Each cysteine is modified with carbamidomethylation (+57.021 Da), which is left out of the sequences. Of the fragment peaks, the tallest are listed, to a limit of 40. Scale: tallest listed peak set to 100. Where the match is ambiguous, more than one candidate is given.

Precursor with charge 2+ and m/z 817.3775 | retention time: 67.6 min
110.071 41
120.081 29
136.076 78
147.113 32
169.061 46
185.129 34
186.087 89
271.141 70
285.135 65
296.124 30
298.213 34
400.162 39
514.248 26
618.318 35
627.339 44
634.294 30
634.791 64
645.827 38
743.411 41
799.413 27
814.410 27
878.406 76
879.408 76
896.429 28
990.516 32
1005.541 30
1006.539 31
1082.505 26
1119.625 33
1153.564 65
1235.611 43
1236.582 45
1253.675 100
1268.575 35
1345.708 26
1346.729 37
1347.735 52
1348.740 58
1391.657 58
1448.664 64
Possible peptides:
#1 GQPGDIFHQTWANY | unlikely, 35%
Observed mass: 1632.740 Da
Peak annotations:
296.124: y2
1448.664: y12
186.087: b2
634.294: b11++
169.061: b2-NH3
110.071: H immonium
120.081: F immonium
136.076: Y immonium

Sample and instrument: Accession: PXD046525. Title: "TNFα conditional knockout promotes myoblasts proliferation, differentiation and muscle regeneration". Taxon: Mus musculus. Experimental condition: material: primary myoblasts; genotype: floxed control (Tnf flox); time: 2 days differentiation; extract: cytoplasmic protein fraction. Cleaved with trypsin. How were the spectra acquired? On Orbitrap Exploris 480, using HCD.